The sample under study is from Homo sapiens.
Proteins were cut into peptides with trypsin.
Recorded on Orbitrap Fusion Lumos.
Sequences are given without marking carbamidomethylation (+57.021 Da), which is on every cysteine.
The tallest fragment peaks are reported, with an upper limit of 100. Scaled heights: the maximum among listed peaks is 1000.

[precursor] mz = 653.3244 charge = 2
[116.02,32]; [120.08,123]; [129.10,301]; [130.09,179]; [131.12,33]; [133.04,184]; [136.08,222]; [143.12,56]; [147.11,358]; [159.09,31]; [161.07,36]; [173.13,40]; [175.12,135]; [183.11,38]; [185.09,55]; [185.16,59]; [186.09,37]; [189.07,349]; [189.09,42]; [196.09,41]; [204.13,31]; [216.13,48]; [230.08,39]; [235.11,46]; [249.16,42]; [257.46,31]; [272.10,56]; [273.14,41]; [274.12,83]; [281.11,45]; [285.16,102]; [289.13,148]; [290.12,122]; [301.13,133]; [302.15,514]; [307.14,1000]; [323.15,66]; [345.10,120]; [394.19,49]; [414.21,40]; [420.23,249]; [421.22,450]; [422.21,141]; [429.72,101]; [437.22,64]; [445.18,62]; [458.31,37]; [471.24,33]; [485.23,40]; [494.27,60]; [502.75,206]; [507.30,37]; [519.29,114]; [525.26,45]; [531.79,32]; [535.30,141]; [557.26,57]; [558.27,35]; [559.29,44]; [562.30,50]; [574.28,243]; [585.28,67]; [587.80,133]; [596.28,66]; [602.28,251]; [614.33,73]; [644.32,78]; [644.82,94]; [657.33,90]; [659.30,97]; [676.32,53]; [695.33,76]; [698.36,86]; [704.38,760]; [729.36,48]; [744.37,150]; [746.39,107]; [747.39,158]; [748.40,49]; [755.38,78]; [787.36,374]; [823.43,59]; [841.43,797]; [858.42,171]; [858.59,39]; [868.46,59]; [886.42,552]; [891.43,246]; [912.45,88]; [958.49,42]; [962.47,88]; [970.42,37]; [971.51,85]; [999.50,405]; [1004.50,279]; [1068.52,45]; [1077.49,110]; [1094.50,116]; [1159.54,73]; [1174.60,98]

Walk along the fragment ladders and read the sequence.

For the precursor at m/z 653.3244 in charge state 2+, the neutral mass is 1304.634 Da.

From the C-terminus, the y series, with water plus one proton (19.018) as its origin:
y1 147.11: +128.09 = K
y2 307.14: +160.03 = C(+57.02)
y3 420.23: +113.09 = L/I
y4 519.29: +99.06 = V
y6 704.38: +185.09 = perhaps A + N, or G + Q (order unknown)
y7 841.43: +137.05 = H
y8 1004.50: +163.07 = Y
y10 1174.60: +170.10 = perhaps A + V, or G + L/I (order unknown)
Taking the last y ion from MH+ leaves 131.04 = M

b series, read from the N-terminus, starting from a proton (1.007):
b2 189.07: +188.06 = perhaps G + M, or S + T (order unknown)
b3 302.15: +113.08 = L/I
b5 602.28: +300.13 = perhaps H + Y, or N + W (order unknown)
b6 659.30: +57.02 = G
b7 787.36: +128.06 = Q
b8 886.42: +99.06 = V
b9 999.50: +113.08 = L/I
b10 1159.54: +160.04 = C(+57.02)
(MH+ - H2O) less the final b ion: 128.09 = K

Across the two ladders, b 189.07 to the complement of y 1174.60: 57.02 = G

Match: MGLYHGQVLCK, calculated mass 1304.637 Da. The masses do not tell L from I, so that choice is not read from the ladders.

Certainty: very strong
Peak labels: {"y2": 307.14, "y7": 841.43, "y6": 704.38, "b8": 886.42, "b3": 302.15, "y7²⁺": 421.22, "b9": 999.50, "b7": 787.36, "y1": 147.11, "b2": 189.07, "y1-H2O": 129.10, "y8": 1004.50, "b5": 602.28, "y3": 420.23, "a5": 574.28, "imm Y": 136.08, "y8²⁺": 502.75, "imm C(cam)": 133.04, "y1-NH3": 130.09, "y2-H2O": 289.13, "internal HGQV": 422.21, "internal YH": 301.13, "y10²⁺": 587.80, "y2-NH3": 290.12, "y4": 519.29, "internal GQV": 285.16, "y10": 1174.60, "b6": 659.30, "parent-H2O²⁺ 13C": 644.82, "a9": 971.51, "internal LC": 274.12, "parent-H2O²⁺": 644.32, "b10": 1159.54, "internal HGQ": 323.15, "internal YH-CO": 273.14, "internal LYH": 414.21, "internal GQ": 186.09, "a2": 161.07, "internal GLYH": 471.24}